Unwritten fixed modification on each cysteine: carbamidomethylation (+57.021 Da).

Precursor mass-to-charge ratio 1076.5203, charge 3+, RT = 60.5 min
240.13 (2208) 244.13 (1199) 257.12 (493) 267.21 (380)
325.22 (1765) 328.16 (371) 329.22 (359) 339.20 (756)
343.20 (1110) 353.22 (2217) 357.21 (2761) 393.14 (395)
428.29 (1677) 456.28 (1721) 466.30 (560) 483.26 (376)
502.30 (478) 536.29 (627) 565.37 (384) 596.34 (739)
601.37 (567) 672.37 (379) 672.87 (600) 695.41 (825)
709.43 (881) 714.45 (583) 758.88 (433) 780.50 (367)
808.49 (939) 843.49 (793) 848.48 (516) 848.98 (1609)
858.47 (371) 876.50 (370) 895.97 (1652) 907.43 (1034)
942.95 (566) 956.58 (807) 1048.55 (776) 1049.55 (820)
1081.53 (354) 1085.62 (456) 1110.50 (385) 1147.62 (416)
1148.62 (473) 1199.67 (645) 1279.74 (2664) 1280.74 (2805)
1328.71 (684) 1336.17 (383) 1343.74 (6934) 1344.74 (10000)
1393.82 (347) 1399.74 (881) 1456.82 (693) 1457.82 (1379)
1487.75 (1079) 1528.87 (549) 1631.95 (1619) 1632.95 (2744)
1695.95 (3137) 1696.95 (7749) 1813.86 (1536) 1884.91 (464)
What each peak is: {"257.12": "b3", "328.16": "b4", "907.43": "y16(2+)", "942.95": "y17(2+)", "1110.50": "y9", "1336.17": "y24(2+)", "1813.86": "y16", "1884.91": "y17"}
Rank 1: AANANDPATLQYLAPYTGATLAEHFMYQGK [60%]; alternatively something unlisted [40%]

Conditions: The analysed material came from Synechocystis sp. PCC 6803 substr. GT-I. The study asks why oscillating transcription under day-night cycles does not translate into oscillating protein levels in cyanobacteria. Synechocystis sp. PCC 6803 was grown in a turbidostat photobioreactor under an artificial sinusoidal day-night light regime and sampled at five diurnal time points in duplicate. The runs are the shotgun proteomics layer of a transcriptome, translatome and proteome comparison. Experimental condition: strain: PCC 6803 substrain GT-I; material: cells; medium: BG-11; setting: turbidostat photobioreactor, artificial day-night light regime, 7% CO2. Cleavage enzyme: trypsin. The instrument was Q Exactive HF, and the fragmentation method was HCD.